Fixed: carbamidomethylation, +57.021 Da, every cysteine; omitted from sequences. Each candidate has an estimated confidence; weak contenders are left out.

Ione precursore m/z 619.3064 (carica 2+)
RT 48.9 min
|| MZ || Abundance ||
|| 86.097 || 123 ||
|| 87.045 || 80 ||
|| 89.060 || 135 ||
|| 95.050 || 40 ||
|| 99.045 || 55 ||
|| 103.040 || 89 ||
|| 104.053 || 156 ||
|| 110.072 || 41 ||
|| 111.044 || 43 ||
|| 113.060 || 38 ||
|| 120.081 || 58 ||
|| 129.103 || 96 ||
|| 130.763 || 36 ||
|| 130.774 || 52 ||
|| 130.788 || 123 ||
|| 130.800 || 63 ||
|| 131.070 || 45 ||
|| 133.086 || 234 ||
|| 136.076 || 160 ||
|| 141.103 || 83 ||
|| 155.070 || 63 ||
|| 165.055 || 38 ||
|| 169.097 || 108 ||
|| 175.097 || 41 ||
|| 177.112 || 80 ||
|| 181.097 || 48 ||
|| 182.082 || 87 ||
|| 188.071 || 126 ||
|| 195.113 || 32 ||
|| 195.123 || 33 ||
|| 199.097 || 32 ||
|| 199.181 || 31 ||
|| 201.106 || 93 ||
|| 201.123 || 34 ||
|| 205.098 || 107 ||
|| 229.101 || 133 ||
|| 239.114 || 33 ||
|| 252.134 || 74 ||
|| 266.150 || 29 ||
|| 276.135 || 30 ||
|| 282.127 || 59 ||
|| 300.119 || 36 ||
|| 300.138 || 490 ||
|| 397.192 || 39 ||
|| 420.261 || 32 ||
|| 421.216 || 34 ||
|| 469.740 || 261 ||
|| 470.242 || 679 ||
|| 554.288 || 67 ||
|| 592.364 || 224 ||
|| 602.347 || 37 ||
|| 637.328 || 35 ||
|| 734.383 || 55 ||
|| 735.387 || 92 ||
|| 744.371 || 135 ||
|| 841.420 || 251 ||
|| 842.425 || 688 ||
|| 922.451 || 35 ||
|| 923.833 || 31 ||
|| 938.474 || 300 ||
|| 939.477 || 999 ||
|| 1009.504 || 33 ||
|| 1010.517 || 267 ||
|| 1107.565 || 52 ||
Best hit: MPAPPPKENAW
Estimated confidence: firm
Also possible: n/a
Mods: none; Chemical formula: C57H84N14O15S; Monoisotopic mass: 1236.5961 Da; Error: +1.7 ppm; Backbone bonds with an ion: 6 of 10; Protein match: Eukaryotic translation initiation factor 4B (EIF4B, P23588); Location: 474-484; Organism: Homo sapiens
Labelled peaks: imm(M) 104.053, a2 201.106, y1 205.098, b2 229.101, int(PAP) 266.150, y2 276.135, b3-H2O 282.127, b3 300.138, b4 397.192, int(PPPK) 420.261, y7^2 421.216, y8^2 469.740, int(PPKENA) 637.328, y6 744.371, y7 841.420, y8 938.474, y9 1009.504

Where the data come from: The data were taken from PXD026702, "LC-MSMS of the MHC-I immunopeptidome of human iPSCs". The sample was taken from Homo sapiens. Protease treatment was omitted before the peptides were measured. Analysis was carried out on Q Exactive HF.